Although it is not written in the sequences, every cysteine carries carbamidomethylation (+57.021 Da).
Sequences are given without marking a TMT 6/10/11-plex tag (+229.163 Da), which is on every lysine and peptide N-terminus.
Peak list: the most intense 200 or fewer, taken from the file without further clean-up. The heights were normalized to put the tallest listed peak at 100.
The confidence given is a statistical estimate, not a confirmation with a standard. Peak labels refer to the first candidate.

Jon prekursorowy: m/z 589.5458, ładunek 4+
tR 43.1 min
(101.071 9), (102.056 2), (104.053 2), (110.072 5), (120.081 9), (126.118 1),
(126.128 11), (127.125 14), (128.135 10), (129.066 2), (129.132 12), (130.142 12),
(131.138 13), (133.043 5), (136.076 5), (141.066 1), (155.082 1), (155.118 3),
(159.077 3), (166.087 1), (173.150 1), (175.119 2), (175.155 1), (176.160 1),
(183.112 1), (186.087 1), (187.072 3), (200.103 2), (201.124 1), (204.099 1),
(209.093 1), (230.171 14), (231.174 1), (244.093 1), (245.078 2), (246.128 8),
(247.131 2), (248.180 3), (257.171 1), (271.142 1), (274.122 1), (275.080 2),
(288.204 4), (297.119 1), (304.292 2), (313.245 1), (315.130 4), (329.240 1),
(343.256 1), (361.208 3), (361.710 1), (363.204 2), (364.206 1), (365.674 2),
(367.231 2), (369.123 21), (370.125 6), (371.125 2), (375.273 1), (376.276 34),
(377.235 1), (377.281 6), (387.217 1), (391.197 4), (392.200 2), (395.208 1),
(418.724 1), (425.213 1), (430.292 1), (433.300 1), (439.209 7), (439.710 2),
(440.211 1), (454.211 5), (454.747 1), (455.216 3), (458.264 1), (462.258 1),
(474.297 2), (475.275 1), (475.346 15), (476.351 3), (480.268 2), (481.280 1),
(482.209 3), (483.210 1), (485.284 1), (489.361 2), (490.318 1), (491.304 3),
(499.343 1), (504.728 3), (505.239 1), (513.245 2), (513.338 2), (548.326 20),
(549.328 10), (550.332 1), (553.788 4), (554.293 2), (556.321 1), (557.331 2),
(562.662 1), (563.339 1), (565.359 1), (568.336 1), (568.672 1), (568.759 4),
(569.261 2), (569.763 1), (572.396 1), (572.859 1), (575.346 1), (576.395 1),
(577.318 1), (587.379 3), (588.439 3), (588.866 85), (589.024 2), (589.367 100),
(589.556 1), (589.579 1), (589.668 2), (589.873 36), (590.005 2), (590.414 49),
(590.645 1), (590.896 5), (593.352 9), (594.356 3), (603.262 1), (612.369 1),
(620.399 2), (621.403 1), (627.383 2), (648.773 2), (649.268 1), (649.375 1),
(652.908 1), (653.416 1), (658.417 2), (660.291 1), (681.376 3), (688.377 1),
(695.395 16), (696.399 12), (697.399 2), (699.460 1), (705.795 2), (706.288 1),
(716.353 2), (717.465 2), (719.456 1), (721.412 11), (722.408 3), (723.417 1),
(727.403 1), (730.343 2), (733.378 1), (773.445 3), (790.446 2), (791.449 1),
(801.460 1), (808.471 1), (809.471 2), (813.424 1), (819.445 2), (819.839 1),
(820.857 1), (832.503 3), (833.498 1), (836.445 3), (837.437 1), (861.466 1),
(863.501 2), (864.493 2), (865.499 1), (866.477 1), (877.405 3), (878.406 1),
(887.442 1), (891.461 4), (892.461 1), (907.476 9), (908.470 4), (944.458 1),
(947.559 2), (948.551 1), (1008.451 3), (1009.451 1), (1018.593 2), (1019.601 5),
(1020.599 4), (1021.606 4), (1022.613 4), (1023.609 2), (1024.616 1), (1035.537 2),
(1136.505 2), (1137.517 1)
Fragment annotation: 376.276 y1, 475.346 y2, 127.125 reporter, 230.171 whole tag, 131.138 reporter, 129.132 reporter, 130.142 reporter, 126.128 reporter, 128.135 reporter, 101.071 imm Q, 120.081 imm F, 439.209 b5++, 377.281 y1 M+1, 133.043 imm C(cam), 110.072 imm H, 568.759 b7++, 1008.451 b6, 832.503 y5, 504.728 b6++, 476.351 y2 M+1, 877.405 b5, 717.465 y4, 730.343 b4, 705.795 b9++, 439.710 b5++ M+1, 102.056 imm E, 365.674 b4++, 1136.505 b7, 104.053 imm M, 367.231 b1, 648.773 b8++, 569.261 b7++ M+1, 1009.451 b6 M+1, 699.460 y4-H2O, 569.763 b7++ M+2, 231.174 whole tag M+1, 878.406 b5 M+1, 126.118 reporter, 440.211 b5++ M+2, 944.458 b6-CH4SO, 1137.517 b7 M+1, 813.424 y11++
Suggested sequence: HM[+15.9949]SEFMQCNLDELVK - 0.99
Mods: oxidation on M2
Chemical formula: C95[13C]8H165N23[15N]2O31S3
Theoretical neutral mass: 2354.1475 Da
Bond coverage: 11 of 14
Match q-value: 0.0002
Protein match: Proteasome subunit alpha type-1 (Psma1, P18420)
Position in protein: 175-189
Protein's organism: Rattus norvegicus
Measured neutral mass: 2354.154 Da
Stretches of unproven order: M2-E4, E12-L13

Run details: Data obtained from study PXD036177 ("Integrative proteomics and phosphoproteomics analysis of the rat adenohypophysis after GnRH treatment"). Sample source (organism): Rattus norvegicus. Recorded for this sample: material: adenohypophysis; multiplexed conditions: negative control and GnRH (gonadorelin) treated. Proteins were subjected to digestion with trypsin. MS instrument: Q Exactive HF | fragmentation: HCD.